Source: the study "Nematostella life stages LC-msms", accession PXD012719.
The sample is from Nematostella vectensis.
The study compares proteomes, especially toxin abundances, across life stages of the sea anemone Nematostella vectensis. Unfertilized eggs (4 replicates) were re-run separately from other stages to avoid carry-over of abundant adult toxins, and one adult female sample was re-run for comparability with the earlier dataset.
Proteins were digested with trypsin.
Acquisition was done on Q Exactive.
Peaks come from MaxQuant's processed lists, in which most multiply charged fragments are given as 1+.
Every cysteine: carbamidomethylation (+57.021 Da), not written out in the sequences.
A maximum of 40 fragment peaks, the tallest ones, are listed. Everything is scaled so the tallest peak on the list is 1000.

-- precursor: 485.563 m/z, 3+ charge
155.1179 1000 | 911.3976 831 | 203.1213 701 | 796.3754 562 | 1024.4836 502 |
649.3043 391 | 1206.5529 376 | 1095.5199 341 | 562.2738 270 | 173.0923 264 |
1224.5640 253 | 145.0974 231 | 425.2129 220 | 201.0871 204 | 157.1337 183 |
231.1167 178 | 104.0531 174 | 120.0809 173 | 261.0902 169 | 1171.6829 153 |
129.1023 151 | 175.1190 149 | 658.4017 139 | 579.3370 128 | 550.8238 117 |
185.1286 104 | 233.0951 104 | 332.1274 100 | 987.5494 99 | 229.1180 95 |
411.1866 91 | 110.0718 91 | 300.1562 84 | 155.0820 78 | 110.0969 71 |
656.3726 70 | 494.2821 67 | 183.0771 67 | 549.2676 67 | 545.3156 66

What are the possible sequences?
VMEALDFSHSYR (99%)

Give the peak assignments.
175.12 y_1 +R; 425.21 y_3 +SY; 562.27 y_4 +H; 649.30 y_5 +S; 796.38 y_6 +F; 911.40 y_7 +D; 1024.48 y_8 +L; 1095.52 y_9 +A; 1224.56 y_10 +E; 231.12 b_2 +VM; 1206.55 y_10-H2O; 203.12 a_2; 157.13 internal-AL-CO; 173.09 internal-EA-CO; 183.08 internal-EA-H2O; 185.13 internal-AL; 201.09 internal-EA; 229.12 internal-LD; 233.10 internal-ME-CO; 261.09 internal-ME; 300.16 internal-ALD; 332.13 internal-MEA; 104.05 imm(M); 110.07 imm(H); 120.08 imm(F)

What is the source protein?
Ferrochelatase (NEMVEDRAFT_v1g186132, A7S629), residues 271 to 282 (not unique: other genes encoding it, 1).

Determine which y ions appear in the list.
y1, y3, y4, y5, y6, y7, y8, y9 and y10.